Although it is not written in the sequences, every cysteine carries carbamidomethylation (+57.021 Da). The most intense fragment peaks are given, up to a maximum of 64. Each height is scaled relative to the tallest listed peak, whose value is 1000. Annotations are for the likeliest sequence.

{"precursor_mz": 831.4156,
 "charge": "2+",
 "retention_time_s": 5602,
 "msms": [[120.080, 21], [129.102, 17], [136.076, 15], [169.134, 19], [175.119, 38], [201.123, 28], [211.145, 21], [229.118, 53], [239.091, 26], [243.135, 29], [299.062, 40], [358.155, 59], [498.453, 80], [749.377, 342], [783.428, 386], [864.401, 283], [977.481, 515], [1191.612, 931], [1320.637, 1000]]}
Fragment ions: {"175.119": "y1 +R", "749.377": "y7", "864.401": "y8 +D", "977.481": "y9 +L", "1320.637": "y12 +EDV", "229.118": "b2 +DL", "201.123": "a2", "243.135": "internal IE"}
Best match: DLIEDVLDTSELGSR (0.90)
Calculated mass: 1660.8156 Da; Bonds covered: 6 of 14; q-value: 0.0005; Protein: Uncharacterized protein (CHLRE_03g145247v5, A8J328); Location: 68-82; Species: Chlamydomonas reinhardtii; Precursor neutral mass: 1660.817 Da; Order not fixed by the main ion series: D1-L2, E4-V6, T9-S14

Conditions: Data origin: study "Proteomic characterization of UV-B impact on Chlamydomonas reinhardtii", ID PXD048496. This sample is of Chlamydomonas reinhardtii origin. Experimental condition: material: cells, membrane-enriched pellet; treatment: UV-B; time: 16 h; medium: High Salt Medium. Peptides were generated by digestion with trypsin. Spectra were acquired on Q Exactive HF.